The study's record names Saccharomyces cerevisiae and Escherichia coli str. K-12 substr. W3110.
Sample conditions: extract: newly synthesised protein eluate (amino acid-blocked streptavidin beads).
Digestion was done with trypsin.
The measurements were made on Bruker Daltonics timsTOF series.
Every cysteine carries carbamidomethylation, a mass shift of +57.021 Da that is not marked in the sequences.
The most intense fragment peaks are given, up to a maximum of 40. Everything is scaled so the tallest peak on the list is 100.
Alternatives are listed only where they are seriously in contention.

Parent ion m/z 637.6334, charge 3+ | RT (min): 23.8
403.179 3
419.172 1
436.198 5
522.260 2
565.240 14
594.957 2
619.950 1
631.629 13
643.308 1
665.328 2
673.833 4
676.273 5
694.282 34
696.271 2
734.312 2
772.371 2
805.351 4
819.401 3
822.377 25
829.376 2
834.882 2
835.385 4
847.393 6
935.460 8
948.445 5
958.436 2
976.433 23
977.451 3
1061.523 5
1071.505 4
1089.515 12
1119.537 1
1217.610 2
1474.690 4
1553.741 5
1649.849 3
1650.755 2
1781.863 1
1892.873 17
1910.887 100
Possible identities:
1. ELDREFGELKEETCR (confidence 99%)
Modifications: only the fixed ones | Chemical formula: C79H127N23O30S | Calculated mass: 1909.8840 Da | Intensity explained: 89% | Cleavages seen: 10 of 14 | Organism: Escherichia coli | Measured neutral mass: 1909.878 Da | Order not shown by the fragments: R4-E5, F6-G7, T13-R15
Matched peaks: y6-NH3++ = 403.179, y3-NH3 = 419.172, y3 = 436.198, y4 = 565.240, p-H2O+++ = 631.629, b5 = 643.308, b11-NH3++ = 665.328, b11++ = 673.833, y5-H2O = 676.273, y5 = 694.282, b6-H2O = 772.371, y6-NH3 = 805.351, a7 = 819.401, y6 = 822.377, b7-H2O = 829.376, y13++ = 834.882, y13++ isotope = 835.385, b7 = 847.393, y7 = 935.460, a8 = 948.445, b8-H2O = 958.436, b8 = 976.433, a9 = 1061.523, b9-H2O = 1071.505, b9 = 1089.515, b10 = 1217.610, y12 = 1553.741, y13-H2O = 1650.755, y14 = 1781.863, p = 1910.887